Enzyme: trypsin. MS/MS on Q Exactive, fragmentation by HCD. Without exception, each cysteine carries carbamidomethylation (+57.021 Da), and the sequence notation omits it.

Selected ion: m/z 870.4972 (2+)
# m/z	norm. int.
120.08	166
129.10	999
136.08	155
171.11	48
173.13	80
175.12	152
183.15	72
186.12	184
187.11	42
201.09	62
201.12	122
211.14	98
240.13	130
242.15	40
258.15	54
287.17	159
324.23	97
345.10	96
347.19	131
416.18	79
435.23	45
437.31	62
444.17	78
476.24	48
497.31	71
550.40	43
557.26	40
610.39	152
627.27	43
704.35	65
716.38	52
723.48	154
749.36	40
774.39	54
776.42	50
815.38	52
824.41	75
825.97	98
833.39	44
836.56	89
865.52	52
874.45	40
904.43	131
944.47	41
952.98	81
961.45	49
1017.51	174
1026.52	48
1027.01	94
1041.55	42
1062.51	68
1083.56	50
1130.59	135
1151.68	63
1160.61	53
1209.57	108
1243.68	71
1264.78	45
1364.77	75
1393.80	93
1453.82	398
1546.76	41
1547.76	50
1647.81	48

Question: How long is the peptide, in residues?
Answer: 16 amino acid residues.

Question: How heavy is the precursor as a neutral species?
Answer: Applying (m/z − 1.00728) × 2 yields 1738.980 Da.

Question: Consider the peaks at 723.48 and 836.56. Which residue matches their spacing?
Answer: The distance between the peaks is 113.08, which fits the residue mass of leucine or isoleucine (L/I), 113.08.

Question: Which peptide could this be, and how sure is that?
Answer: {"TGKPLLIIAEDIEKEA": "99%"}

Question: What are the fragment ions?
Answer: 201.09 y2-H2O, 287.17 b3, 324.23 int(PLL), 347.19 y3, 437.31 int(PLLI), 476.24 y4, 497.31 b5, 550.40 int(PLLII), 610.39 b6, 704.35 y6, 723.48 b7, 815.38 y7-H2O, 825.97 b15 2+, 833.39 y7, 836.56 b8, 904.43 y8, 1017.51 y9, 1130.59 y10, 1151.68 b11, 1243.68 y11, 1393.80 b13, 1453.82 y13

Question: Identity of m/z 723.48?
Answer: The identity of the m/z 723.48 peak is b7: the first 7 residues (TGKPLLI), charge 1+.

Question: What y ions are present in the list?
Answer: y3, y4, y6, y7, y8, y9, y10, y11 and y13.